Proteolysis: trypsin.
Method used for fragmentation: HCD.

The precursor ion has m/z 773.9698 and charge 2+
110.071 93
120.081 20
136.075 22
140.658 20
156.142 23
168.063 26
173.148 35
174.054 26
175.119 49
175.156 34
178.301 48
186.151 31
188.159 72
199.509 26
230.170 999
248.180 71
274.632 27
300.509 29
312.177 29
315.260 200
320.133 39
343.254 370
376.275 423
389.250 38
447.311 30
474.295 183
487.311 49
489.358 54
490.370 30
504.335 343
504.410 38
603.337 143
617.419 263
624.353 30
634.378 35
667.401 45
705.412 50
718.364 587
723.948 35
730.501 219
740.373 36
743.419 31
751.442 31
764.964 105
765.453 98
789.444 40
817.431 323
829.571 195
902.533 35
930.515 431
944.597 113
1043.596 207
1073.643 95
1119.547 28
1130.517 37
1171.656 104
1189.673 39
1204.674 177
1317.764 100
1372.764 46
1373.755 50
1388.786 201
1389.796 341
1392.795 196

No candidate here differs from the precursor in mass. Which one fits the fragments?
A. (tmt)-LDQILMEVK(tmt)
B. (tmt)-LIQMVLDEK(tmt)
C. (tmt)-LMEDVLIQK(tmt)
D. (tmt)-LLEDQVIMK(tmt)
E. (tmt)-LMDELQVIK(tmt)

Choice C ((tmt)-LMEDVLIQK(tmt)). Matching the b and y ions to the spectrum gives 4 for A, 4 for B, 16 for C, 4 for D and 9 for E.

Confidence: near certain
Fragment annotation: intact tag = 230.170, a1 = 315.260, b1 = 343.254, y1 = 376.275, b2 = 474.295, y2-NH3 = 487.311, y2 = 504.335, b3 = 603.337, y3 = 617.419, b4 = 718.364, y4 = 730.501, precursor-H2O^2 = 764.964, precursor-NH3^2 = 765.453, b5 = 817.431, y5 = 829.571, b6 = 930.515, y6 = 944.597, b7 = 1043.596, y7 = 1073.643, b8 = 1171.656, y8 = 1204.674